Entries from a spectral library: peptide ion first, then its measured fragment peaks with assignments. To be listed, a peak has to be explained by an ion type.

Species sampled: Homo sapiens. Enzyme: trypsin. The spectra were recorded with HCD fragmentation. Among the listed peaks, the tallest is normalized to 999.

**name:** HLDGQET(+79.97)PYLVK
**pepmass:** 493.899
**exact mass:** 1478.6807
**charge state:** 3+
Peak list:
110.071: 368 <immonium H>
129.102: 404 <y1-18>
130.086: 405 <y1-17>
136.075: 91 <immonium Y>
147.113: 786 <y1>
223.155: 188 <a2>
233.128: 137 <internal PY-28>
246.181: 371 <y2>
251.150: 441 <b2>
261.123: 108 <internal PY>
310.194: 433 <y5^2+>
348.166: 182 <b3-18>
351.712: 205 <y6-98^2+>
359.265: 312 <y3>
366.176: 248 <b3>
374.207: 294 <internal PYL>
382.172: 139 <b7-98^2+>
405.188: 93 <b4-18>
423.198: 468 <b4>
430.698: 457 <b8-98^2+>
461.241: 990 <precursor-98^3+>
473.275: 128 <internal PYLV>
512.230: 465 <b9-98^2+>
522.328: 351 <y4>
551.257: 813 <b5>
568.772: 177 <b10-98^2+>
619.381: 999 <y5>
680.298: 290 <b6>
702.417: 454 <y6-98>
763.336: 226 <b7-98>
831.463: 218 <y7-98>
1023.448: 126 <b9-98>
Certainty: 99%